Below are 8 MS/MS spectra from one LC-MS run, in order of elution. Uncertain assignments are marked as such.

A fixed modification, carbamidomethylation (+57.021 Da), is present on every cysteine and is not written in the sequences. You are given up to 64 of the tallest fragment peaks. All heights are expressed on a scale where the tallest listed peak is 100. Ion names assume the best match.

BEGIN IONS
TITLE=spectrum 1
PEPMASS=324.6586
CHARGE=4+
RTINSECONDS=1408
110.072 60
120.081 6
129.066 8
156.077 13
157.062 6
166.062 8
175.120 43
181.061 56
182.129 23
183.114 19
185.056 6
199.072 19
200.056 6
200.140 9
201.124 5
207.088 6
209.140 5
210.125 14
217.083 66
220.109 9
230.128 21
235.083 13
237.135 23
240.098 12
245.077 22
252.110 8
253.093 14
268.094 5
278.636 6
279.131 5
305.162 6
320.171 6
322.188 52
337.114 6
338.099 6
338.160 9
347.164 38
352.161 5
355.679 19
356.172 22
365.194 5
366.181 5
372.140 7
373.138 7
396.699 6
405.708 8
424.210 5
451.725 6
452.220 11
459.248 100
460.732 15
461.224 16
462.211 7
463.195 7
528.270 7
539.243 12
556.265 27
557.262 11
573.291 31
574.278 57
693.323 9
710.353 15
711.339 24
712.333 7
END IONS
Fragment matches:
mz,ion
459.248,y3
110.072,Imm-H
574.278,y4
322.188,y2
175.120,y1
556.265,y4-H2O
711.339,y5
356.172,y5²⁺
230.128,y3²⁺
461.224,y7-NH3²⁺
405.708,y6²⁺
373.138,int. DEQ
120.081,Imm-F
305.162,y2-NH3
352.161,int. VHN[Deamidated]
201.124,a2
279.131,y4-NH3²⁺
365.194,int. QVH
Rank 1: IDEQVHN[Deamidated]HFR
Confidence: 85%
Other contenders: IDEQ[Deamidated]VHNHFR (10%)
Formula: C56H82N18O18
Theoretical neutral mass: 1294.6054 Da
Backbone bonds with an ion: 6 of 9
Source protein: TBC1 domain family member 22B (TBC1D22B, Q9NU19)
Protein's organism: Homo sapiens
Residues the ladder does not order: I1-Q4

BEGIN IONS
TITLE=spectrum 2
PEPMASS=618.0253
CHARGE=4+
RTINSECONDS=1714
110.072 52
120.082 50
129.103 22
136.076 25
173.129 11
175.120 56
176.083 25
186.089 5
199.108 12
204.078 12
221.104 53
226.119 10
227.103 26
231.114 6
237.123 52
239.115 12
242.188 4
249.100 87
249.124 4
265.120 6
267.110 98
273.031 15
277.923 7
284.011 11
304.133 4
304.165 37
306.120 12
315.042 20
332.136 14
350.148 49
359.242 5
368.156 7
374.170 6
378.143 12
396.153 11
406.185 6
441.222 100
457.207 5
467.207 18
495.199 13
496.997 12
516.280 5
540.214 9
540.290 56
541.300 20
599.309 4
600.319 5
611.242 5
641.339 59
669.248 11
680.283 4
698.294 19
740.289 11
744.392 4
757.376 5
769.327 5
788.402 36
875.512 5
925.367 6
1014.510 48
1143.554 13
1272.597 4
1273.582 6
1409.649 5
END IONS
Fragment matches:
mz,ion
441.222,y3
267.110,b2
249.100,b2-H2O
641.339,y5
175.120,y1
540.290,y4
110.072,Imm-H
237.123,int. TY-CO
120.082,Imm-F
350.148,b3-H2O
1014.510,y8
304.165,y2
788.402,y6
227.103,int. EP
136.076,Imm-Y
698.294,b6-H2O
1143.554,y9
378.143,int. Q[Deamidated]HE-H2O
239.115,a2
199.108,int. EP-CO
396.153,int. Q[Deamidated]HE
368.156,b3
374.170,int. PEF
231.114,int. FT-H2O
265.120,int. TY
186.089,int. GQ
769.327,b7-H2O
1409.649,y11
249.124,int. FT
1272.597,y10
Rank 1: EHTYGQAGSQ[Deamidated]HEEPEFTVHER
Confidence: 85%
Other contenders: EHTYGQAGSQHEEPEFTVHER as its M+1 isotope (15%)
Formula: C105H149N31O39
Theoretical neutral mass: 2468.0629 Da
Backbone bonds with an ion: 12 of 20
Source protein: Filaggrin-2 (FLG2, Q5D862)
Protein's organism: Homo sapiens
Residues the ladder does not order: E1-H2, Y4-Q10, P14-E15

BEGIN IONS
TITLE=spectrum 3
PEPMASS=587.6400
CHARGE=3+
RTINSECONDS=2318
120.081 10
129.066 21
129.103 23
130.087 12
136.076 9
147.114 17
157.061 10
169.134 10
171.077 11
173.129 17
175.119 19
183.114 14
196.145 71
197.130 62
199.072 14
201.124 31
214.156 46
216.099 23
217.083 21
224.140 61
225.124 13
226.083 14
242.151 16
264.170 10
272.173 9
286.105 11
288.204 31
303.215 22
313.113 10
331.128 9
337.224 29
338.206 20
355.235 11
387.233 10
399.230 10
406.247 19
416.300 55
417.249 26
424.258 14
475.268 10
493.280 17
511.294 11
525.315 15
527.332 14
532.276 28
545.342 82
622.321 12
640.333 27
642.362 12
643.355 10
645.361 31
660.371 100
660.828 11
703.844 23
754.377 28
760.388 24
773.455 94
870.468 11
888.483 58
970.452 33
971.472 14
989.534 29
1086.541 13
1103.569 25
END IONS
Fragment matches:
mz,ion
660.371,y5
773.455,y6
545.342,y4
224.140,b2-H2O
888.483,y7
416.300,y3
214.156,a2
970.452,b9-H2O
201.124,int. LS
337.224,b3-H2O
989.534,y8
754.377,b7-H2O
640.333,b6-H2O
1103.569,y9
760.388,y13²⁺
216.099,int. NT
129.103,y1-H2O
703.844,y12²⁺
303.215,y2
217.083,int. SQ[Deamidated]
338.206,b3-NH3
147.114,y1
173.129,int. LS-CO
242.151,b2
199.072,int. SQ[Deamidated]-H2O
527.332,y4-H2O
424.258,b4-H2O
183.114,int. LS-H2O
1086.541,y9-NH3
225.124,b2-NH3
642.362,y5-H2O
130.087,y1-NH3
355.235,b3
870.468,y7-H2O
511.294,b5-H2O
387.233,y6²⁺
264.170,y4-H2O²⁺
313.113,int. SQ[Deamidated]N-H2O
331.128,int. SQ[Deamidated]N
Rank 1: QLLSSQ[Deamidated]NTDLDELRK
Confidence: 95%
Other contenders: QLLSSQN[Deamidated]TDLDELRK (5%)
Formula: C73H125N21O29
Theoretical neutral mass: 1759.8952 Da
Backbone bonds with an ion: 11 of 14
Source protein: TBC1 domain family member 22B (TBC1D22B, Q9NU19)
Protein's organism: Homo sapiens
Residues the ladder does not order: Q1-L2, S4-Q6

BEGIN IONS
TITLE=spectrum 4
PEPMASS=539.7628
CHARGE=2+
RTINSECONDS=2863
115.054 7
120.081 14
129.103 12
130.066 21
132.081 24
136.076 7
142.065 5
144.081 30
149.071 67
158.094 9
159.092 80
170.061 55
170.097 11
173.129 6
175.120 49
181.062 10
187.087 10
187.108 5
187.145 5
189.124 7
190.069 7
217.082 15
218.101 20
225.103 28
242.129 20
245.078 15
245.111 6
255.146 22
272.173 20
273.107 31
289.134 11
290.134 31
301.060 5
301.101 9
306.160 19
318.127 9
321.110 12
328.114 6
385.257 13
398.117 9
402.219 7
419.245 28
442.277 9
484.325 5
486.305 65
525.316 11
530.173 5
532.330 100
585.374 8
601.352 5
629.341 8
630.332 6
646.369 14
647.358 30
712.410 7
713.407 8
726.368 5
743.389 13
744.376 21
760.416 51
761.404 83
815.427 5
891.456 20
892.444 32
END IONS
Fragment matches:
mz,ion
532.330,y4
761.404,y6
159.092,Imm-W
175.120,y1
892.444,y7
290.134,a2
647.358,y5
419.245,y3
744.376,y6-NH3
306.160,y2
289.134,y2-NH3
318.127,b2
158.094,y1-NH3
402.219,y3-NH3
630.332,y5-NH3
530.173,b4-NH3
Rank 1: WMNN[Deamidated]LLMR
Confidence: 75%
Other contenders: WMN[Deamidated]NLLMR (20%)

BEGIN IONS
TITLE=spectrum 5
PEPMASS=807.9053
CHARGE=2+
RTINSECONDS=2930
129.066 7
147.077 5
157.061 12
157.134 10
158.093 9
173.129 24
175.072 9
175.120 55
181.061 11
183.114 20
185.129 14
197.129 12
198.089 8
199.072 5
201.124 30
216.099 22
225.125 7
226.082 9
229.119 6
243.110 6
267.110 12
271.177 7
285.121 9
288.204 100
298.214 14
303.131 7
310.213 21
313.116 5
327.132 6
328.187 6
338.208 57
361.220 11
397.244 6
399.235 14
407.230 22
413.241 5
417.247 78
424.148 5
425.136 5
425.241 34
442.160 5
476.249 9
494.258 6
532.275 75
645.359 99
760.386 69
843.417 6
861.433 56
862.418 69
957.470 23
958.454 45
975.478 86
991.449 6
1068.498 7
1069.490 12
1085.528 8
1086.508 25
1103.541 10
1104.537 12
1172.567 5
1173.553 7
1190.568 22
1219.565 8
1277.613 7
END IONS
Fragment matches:
mz,ion
288.204,y2
645.359,y5
975.478,y8
417.247,y3
532.275,y4
760.386,y6
338.208,b3
861.433,y7
175.120,y1
958.454,y8-NH3
425.241,b4
201.124,int. LS
1086.508,y9-NH3
173.129,int. LS-CO
957.470,y8-H2O
407.230,b4-H2O
1190.568,y10
216.099,int. SQ
310.213,a3
183.114,int. LS-H2O
399.235,y3-H2O
157.061,int. SS-H2O
1104.537,y9+i
197.129,a2
1103.541,y9
158.093,y1-NH3
285.121,int. SSQ-H2O
175.072,int. SS
198.089,int. SQ-H2O
1085.528,y9-H2O
1173.553,y10-NH3
303.131,int. SSQ
271.177,y2-NH3
225.125,b2
397.244,a4
229.119,int. DL
494.258,b5-H2O
843.417,y7-H2O
243.110,int. QN
147.077,int. SS-CO
1172.567,y10-H2O
Rank 1: [Gln->pyro-Glu]-QLLSSQNTDLDELR
Confidence: 99%
Other contenders: none found
Formula: C67H111N19O27
Theoretical neutral mass: 1613.7897 Da
Backbone bonds with an ion: 12 of 13
Source protein: TBC1 domain family member 22B (TBC1D22B, Q9NU19)
Protein's organism: Homo sapiens
Residues the ladder does not order: Q1-L2

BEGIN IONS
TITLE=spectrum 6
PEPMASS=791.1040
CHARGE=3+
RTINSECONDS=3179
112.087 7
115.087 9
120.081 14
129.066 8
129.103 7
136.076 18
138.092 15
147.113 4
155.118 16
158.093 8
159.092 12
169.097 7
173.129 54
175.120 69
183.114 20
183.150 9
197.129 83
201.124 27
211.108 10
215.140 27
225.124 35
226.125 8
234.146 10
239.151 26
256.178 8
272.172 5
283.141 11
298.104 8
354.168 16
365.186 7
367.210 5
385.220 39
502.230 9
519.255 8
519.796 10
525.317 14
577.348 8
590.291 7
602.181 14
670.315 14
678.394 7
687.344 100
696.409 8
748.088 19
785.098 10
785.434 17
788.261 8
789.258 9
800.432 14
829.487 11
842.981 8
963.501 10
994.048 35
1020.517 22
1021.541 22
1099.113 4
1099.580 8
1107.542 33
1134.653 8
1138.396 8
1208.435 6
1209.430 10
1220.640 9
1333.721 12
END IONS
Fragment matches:
mz,ion
687.344,y6
197.129,int. IT-H2O
175.120,y1
385.220,b3
994.048,y17²⁺
1107.542,y10
201.124,a2
215.140,int. IT
1020.517,y9
748.088,y19³⁺
136.076,Imm-Y
785.434,precursor-NH3³⁺
670.315,y6-NH3
800.432,y7
1333.721,y12
159.092,Imm-W
283.141,int. PAN
963.501,y8
785.098,precursor-H2O³⁺
519.796,b8²⁺
211.108,b2-H2O
1220.640,y11
502.230,y4-NH3
842.981,b14²⁺
577.348,b5-H2O
256.178,int. VR
158.093,y1-NH3
1134.653,b9-NH3
696.409,b6
519.255,y4
590.291,y5
112.087,Imm-R-NH3
678.394,b6-H2O
169.097,int. PA
367.210,b3-H2O
1099.113,b19²⁺
Rank 1: EVRPITWRLLSGYLPANTER
Confidence: 99%
Other contenders: none found
Formula: C107H171N31O30
Theoretical neutral mass: 2370.2808 Da
Backbone bonds with an ion: 13 of 19
Source protein: TBC1 domain family member 22B (TBC1D22B, Q9NU19)
Protein's organism: Homo sapiens
Residues the ladder does not order: V2-R3, P4-T6, W7-R8, N17-E19

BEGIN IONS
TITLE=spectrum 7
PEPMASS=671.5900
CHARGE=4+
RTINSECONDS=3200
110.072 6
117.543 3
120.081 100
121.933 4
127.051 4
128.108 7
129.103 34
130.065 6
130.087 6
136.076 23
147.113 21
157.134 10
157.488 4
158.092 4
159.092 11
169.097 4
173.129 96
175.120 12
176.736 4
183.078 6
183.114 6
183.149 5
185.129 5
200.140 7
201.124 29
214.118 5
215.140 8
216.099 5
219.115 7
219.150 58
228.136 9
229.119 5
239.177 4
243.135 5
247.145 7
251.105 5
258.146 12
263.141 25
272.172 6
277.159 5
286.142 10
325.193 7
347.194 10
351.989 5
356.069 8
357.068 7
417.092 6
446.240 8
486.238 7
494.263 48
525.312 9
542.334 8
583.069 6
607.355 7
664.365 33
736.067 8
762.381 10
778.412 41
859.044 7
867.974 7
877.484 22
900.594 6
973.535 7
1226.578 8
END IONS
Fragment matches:
mz,ion
120.081,Imm-F
173.129,int. LS-CO
219.150,a2
494.263,y4
778.412,y7
129.103,y1-H2O
664.365,y6
201.124,int. LS
136.076,Imm-Y
877.484,y8
147.113,y1
258.146,y2-H2O
347.194,y3
247.145,b2
219.115,int. FA
973.535,y9-NH3
607.355,y5
130.087,y1-NH3
110.072,Imm-H
183.114,int. LS-H2O
214.118,int. VN
229.119,int. DI
Rank 1: VFSDIN[Deamidated]ASHKDYDLSIVNGLFAEK
Confidence: 70%
Other contenders: VFSDINASHKDYDLSIVNGLFAEK as its M+1 isotope (20%)
Source protein: Serpin B7 (SERPINB7, O75635)
Protein's organism: Homo sapiens

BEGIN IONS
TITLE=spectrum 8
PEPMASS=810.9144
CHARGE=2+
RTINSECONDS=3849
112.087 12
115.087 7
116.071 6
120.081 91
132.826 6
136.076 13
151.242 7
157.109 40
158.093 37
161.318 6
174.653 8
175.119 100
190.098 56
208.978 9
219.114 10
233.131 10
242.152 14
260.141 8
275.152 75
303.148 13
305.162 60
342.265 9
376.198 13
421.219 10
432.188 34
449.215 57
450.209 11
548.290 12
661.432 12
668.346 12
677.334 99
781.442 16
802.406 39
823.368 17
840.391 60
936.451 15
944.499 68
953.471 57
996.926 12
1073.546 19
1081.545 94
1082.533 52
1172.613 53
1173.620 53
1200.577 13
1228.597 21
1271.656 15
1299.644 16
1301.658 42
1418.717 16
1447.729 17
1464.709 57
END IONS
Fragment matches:
mz,ion
175.119,y1
677.334,b5
1081.545,b8
120.081,Imm-F
944.499,y7
840.391,b6
305.162,y2-NH3
449.215,b3
953.471,b7
1464.709,y11
1172.613,y9
1173.620,y9+i
1301.658,y10
157.109,y1-H2O
802.406,precursor-NH3²⁺
158.093,y1-NH3
432.188,b3-NH3
1228.597,b9
1073.546,y8
823.368,b6-NH3
1299.644,b10
781.442,y6
936.451,b7-NH3
242.152,int. LQ
303.148,b2-NH3
136.076,Imm-Y
376.198,y3-NH3
548.290,b4
668.346,y5
112.087,Imm-R-NH3
421.219,a3
219.114,int. FA
Rank 1: RYEVEYLQFAFR
Confidence: 99%
Other contenders: none found
Formula: C77H109N19O20
Theoretical neutral mass: 1619.8096 Da
Backbone bonds with an ion: 11 of 11
Source protein: TBC1 domain family member 22B (TBC1D22B, Q9NU19)
Protein's organism: Homo sapiens
Residues the ladder does not order: none

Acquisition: The analysed material came from Homo sapiens. Enzyme: trypsin. Fragmentation by HCD.